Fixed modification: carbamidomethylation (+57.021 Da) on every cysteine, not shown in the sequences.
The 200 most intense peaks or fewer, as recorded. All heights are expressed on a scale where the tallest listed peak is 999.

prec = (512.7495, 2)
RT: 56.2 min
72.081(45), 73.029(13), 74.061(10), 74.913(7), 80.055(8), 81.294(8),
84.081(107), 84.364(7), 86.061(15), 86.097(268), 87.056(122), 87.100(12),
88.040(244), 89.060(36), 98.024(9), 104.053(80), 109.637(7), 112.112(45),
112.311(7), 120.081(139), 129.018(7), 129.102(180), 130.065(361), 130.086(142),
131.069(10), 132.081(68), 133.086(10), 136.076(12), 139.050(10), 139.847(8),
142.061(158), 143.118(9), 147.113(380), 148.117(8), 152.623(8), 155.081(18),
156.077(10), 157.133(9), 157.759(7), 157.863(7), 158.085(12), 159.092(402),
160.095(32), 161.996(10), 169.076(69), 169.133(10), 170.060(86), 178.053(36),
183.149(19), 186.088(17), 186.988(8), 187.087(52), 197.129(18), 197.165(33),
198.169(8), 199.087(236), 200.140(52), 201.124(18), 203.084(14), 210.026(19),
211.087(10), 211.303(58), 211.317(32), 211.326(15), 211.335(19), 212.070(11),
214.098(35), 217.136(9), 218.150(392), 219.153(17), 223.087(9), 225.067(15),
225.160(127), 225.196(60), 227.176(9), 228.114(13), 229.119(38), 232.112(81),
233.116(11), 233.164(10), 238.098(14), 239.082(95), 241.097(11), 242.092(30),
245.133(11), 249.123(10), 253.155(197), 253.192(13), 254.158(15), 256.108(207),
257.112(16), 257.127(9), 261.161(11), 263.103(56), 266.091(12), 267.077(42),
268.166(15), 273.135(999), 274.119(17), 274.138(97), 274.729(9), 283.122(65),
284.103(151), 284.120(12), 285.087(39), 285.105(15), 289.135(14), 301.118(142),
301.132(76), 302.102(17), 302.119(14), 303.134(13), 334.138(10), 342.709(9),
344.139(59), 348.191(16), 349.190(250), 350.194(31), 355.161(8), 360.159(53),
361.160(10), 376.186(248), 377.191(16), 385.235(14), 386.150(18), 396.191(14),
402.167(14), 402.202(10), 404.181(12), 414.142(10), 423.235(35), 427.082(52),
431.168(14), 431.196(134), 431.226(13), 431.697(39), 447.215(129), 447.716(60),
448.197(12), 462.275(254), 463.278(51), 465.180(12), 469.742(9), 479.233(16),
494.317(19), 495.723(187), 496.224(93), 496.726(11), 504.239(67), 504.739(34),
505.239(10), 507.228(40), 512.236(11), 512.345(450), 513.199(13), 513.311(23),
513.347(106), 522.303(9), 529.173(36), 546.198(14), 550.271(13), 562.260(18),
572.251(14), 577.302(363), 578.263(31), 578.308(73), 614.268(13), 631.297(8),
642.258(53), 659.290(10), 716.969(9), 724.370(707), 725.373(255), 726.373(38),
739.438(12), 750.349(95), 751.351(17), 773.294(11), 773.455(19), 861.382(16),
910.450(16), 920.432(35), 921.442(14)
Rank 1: NWFDLMAK
Confidence in the match: 99%
Molecular formula: C48H69N11O12S
Backbone bonds with an ion: 7 of 7
Measured neutral mass: 1023.484 Da
Residues the ladder does not order: none
Peak annotations:
84.081: immonium K-NH3
86.097: immonium L/I
87.056: a1
87.100: immonium L/I iso1
88.040: immonium D
104.053: immonium M
120.081: immonium F
129.102: y1-H2O
130.086: y1-NH3
147.113: y1
148.117: y1 iso1
159.092: immonium W
160.095: immonium W iso1
200.140: y2-H2O
201.124: y2-NH3
203.084: int MA
217.136: int LM-CO
218.150: y2
219.153: y2 iso1
229.119: int DL
245.133: int LM
263.103: int FD
273.135: a2
274.138: a2 iso1
283.122: b2-H2O
284.103: b2-NH3
285.105: b2-NH3 iso1
301.132: b2
349.190: y3
350.194: y3 iso1
360.159: int DLM
361.160: int DLM iso1
376.186: int FDL
377.191: int FDL iso1
431.168: b3-NH3
431.196: int DLMA
447.215: y7-NH3 2+
447.716: y7-NH3 2+ iso1
448.197: b3
462.275: y4
463.278: y4 iso1
504.239: p-NH3 2+
504.739: p-NH3 2+ iso1
505.239: p-NH3 2+ iso2
507.228: int FDLM
546.198: b4-NH3
577.302: y5
578.308: y5 iso1
724.370: y6
725.373: y6 iso1
726.373: y6 iso2
910.450: y7

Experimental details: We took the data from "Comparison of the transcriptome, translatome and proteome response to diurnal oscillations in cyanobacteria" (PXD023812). The sample was obtained from Synechocystis sp. PCC 6803 substr. GT-I. Sample conditions: strain: PCC 6803 substrain GT-I; material: cells; medium: BG-11; setting: turbidostat photobioreactor, artificial day-night light regime, 7% CO2. Proteolytic enzyme: trypsin. For these measurements the instrument was Q Exactive HF and fragmentation was done by HCD.